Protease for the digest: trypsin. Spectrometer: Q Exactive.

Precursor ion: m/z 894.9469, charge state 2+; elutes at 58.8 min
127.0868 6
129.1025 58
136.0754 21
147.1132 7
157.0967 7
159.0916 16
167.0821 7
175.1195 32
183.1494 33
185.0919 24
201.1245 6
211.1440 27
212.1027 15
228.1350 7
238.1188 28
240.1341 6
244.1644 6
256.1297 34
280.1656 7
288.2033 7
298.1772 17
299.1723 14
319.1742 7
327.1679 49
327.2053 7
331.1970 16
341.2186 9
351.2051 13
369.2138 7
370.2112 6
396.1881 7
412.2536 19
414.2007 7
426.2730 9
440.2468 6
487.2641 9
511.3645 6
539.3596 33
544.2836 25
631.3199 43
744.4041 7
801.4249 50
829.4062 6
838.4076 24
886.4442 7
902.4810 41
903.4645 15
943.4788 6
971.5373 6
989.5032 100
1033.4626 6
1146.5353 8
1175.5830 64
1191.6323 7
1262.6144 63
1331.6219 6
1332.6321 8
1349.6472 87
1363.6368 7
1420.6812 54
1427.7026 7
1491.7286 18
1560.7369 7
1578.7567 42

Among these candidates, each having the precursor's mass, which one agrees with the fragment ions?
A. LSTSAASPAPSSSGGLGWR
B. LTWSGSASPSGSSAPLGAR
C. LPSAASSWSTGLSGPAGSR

C, i.e. LPSAASSWSTGLSGPAGSR. Per candidate, the matched b and y ions number 3 for A, 3 for B and 20 for C.

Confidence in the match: near certain
Ion assignments: 157.0967: PS-CO internal | 159.0916: immonium W | 167.0821: PS-H2O internal | 175.1195: y(1) | 183.1494: a(2) | 185.0919: PS internal | 201.1245: LS internal | 211.1440: b(2) | 238.1188: PSA-H2O internal | 256.1297: PSA internal | 280.1656: b(3)-H2O | 298.1772: b(3) | 319.1742: y(3) | 327.1679: PSAA internal | 341.2186: a(4) | 351.2051: b(4)-H2O | 369.2138: b(4) | 412.2536: a(5) | 414.2007: PSAAS internal | 440.2468: b(5) | 487.2641: y(5) | 544.2836: y(6) | 631.3199: y(7) | 744.4041: y(8) | 801.4249: y(9) | 829.4062: y(18)-H2O(2+) | 838.4076: y(18)(2+) | 886.4442: p-NH3(2+) | 902.4810: y(10) | 989.5032: y(11) | 1175.5830: y(12) | 1262.6144: y(13) | 1332.6321: y(14)-NH3 | 1349.6472: y(14) | 1420.6812: y(15) | 1491.7286: y(16) | 1560.7369: y(17)-H2O | 1578.7567: y(17)